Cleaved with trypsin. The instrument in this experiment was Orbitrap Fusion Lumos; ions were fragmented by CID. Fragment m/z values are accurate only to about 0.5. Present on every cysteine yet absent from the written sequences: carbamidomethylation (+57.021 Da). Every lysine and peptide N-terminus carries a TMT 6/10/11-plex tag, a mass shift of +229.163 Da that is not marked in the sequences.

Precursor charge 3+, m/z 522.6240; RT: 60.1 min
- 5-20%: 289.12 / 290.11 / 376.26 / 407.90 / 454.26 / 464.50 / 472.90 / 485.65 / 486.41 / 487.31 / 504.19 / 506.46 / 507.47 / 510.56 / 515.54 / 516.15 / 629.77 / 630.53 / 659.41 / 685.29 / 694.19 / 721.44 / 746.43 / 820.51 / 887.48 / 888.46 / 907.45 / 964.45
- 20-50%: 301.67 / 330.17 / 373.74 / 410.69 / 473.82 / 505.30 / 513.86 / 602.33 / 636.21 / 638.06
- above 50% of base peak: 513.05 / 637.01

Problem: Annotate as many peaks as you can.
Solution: y1 +K (376.26), y2 +E (505.30), y3 +P (602.33), y3++ (301.67), y4 +G (659.41), y4++ (330.17), y5 +S (746.43), y5++ (373.74), b4 (721.44), b5 +V (820.51), b5++ (410.69), b6 +S (907.45), b6++ (454.26), b7 +G (964.45), b7-H2O++ (473.82)

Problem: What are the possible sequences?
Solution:
1) AEQYVSGPEK (confident)

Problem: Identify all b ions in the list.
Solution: b4, b5, b6 and b7.